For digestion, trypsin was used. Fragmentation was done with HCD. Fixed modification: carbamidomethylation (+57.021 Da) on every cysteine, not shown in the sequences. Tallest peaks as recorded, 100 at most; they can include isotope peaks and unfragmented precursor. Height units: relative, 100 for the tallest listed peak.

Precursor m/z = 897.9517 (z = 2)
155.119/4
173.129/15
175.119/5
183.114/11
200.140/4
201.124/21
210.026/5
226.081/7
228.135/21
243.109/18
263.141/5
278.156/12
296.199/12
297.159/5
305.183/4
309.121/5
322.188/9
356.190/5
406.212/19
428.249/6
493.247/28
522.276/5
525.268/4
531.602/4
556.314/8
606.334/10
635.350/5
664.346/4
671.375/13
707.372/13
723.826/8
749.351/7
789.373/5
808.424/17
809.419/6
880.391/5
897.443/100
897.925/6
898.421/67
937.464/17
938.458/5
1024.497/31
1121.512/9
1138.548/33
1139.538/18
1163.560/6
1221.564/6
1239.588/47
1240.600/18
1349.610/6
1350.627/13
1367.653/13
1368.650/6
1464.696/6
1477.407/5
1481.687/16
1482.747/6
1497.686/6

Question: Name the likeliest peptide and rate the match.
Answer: LSLNQTNSETTLSGAMK
P(correct): 99%

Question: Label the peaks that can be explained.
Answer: 278.16 -> y2 | 406.21 -> y4 | 493.25 -> y5 | 606.33 -> y6 | 707.37 -> y7 | 808.42 -> y8 | 937.46 -> y9 | 1024.50 -> y10 | 1138.55 -> y11 | 1239.59 -> y12 | 1367.65 -> y13 | 1481.69 -> y14 | 201.12 -> b2 | 428.25 -> b4 | 556.31 -> b5 | 1121.51 -> y11-NH3 | 1221.56 -> y12-H2O | 1349.61 -> y13-H2O | 1350.63 -> y13-NH3 | 789.37 -> y15-NH3²⁺ | 183.11 -> b2-H2O | 296.20 -> b3-H2O | 173.13 -> a2 | 200.14 -> int(LN-CO) | 228.14 -> int(LN) | 243.11 -> int(NQ) | 356.19 -> int(LNQ) | 1240.60 -> y12 iso1 | 1368.65 -> y13 iso1

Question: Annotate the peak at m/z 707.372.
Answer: m/z 707.372 corresponds to y7, i.e. the last 7 residues (TLSGAMK), charge 1+.

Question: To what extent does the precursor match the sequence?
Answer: Theory gives m/z 897.9487; the error is then +3.3 ppm.